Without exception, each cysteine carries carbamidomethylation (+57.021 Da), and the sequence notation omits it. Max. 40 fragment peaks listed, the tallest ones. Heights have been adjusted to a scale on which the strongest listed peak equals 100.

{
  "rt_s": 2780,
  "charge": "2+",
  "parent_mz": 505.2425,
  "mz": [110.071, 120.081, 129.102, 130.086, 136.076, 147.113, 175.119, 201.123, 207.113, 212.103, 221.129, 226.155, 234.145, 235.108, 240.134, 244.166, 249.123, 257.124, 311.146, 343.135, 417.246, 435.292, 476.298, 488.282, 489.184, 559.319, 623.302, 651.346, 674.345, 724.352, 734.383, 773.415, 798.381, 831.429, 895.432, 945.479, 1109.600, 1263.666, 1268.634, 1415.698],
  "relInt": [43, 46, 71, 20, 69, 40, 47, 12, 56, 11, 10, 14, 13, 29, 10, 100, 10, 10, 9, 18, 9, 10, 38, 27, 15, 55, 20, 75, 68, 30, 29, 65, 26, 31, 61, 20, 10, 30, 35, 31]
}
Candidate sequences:
* GGPM[Oxidation]YALER [99%]
Calculated mass: 1008.4699 Da
Mass error: +0.6 ppm
Share of listed intensity explained: 29%
Cleavages seen: 6 of 8
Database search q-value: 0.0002
Cleavage: one end was not made by the enzyme
Stretches of unproven order: L7-E8
What each peak is:
175.119	y1
417.246	y3
488.282	y4
651.346	y5
798.381	y6
895.432	y7
212.103	b3
734.383	y6-CH4SO
831.429	y7-CH4SO
136.076	imm Y

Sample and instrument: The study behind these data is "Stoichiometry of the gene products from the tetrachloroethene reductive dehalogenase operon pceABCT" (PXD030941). The proteins underwent trypsin digestion. Spectra were acquired on Orbitrap Exploris 480.